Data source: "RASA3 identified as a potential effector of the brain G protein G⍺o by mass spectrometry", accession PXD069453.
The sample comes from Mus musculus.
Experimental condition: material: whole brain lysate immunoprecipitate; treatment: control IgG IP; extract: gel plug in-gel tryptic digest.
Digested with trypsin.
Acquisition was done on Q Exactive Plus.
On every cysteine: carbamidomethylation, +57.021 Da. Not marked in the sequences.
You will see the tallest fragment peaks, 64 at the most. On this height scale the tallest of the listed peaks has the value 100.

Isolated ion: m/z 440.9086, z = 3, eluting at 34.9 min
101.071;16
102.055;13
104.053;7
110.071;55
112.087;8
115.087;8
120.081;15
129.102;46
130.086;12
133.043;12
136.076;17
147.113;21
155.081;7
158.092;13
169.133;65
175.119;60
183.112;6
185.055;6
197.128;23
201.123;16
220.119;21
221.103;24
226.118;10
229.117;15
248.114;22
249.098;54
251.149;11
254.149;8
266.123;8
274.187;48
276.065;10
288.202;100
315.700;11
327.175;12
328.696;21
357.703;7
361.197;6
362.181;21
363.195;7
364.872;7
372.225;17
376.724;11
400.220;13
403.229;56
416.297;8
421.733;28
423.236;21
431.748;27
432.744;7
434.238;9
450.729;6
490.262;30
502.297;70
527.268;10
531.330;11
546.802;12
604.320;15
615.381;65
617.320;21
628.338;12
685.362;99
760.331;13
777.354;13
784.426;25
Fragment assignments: 175.119 = y1, 357.703 = y7++, 421.733 = y8++, 490.262 = y9++, 327.175 = y9+++, 546.802 = y10++, 364.872 = y10+++, 604.320 = y11++, 229.117 = b2, 158.092 = y1-NH3, 201.123 = a2, 101.071 = Imm-Q, 110.071 = Imm-H, 112.087 = Imm-R-NH3
Best candidate: LDIHQGTARPGR
Assignment confidence: 99%
Other candidates: none close
Theoretical neutral mass: 1319.7058 Da | Precursor error: -1.4 ppm | Matched intensity: 20% | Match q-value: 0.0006 | Protein: EF-hand domain-containing protein D1 (Efhd1, Q9D4J1) | Location: 64-75 | Species: Mus musculus